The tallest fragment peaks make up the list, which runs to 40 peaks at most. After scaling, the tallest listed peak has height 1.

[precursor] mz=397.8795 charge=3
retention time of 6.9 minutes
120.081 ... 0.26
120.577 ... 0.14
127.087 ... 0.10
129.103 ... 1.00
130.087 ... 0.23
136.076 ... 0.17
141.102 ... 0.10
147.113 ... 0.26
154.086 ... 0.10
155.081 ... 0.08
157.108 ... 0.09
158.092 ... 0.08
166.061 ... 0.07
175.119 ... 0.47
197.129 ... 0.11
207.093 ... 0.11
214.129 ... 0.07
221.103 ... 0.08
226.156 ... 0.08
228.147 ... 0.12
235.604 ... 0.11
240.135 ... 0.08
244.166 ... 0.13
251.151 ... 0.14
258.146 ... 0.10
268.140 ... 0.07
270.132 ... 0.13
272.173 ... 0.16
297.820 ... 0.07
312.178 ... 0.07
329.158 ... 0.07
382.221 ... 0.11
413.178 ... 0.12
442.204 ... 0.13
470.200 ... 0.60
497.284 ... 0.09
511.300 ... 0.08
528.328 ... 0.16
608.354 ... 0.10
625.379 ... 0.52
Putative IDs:
* (+26.02)-DDRGPPQRPK, probability 90%
Theoretical neutral mass: 1190.6156 Da
Precursor error: +0.9 ppm
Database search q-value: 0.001
Organism: Homo sapiens
Precursor neutral mass: 1190.617 Da
Peak labels: 147.11 y1, 244.17 y2, 528.33 y4, 625.38 y5, 413.18 b3, 207.09 b3(2+), 470.20 b4, 235.60 b4(2+), 129.10 y1-18, 130.09 y1-17, 226.16 y2-18, 511.30 y4-17, 608.35 y5-17, 442.20 a4, 329.16 internal-DRG, 382.22 internal-PQR

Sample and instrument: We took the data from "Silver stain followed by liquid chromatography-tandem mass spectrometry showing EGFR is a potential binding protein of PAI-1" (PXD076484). Source organism: Homo sapiens. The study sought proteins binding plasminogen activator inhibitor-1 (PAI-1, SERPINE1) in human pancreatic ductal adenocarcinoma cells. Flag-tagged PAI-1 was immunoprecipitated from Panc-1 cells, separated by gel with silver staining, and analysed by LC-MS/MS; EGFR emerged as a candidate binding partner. Recorded for this sample: strain: Panc-1; material: pancreatic ductal adenocarcinoma cells; treatment: pull-down with bait Flag-PAI-1; extract: anti-Flag immunoprecipitate. The proteins were cleaved with trypsin. The fragmentation method was HCD, and the measurements were made on Q Exactive Plus.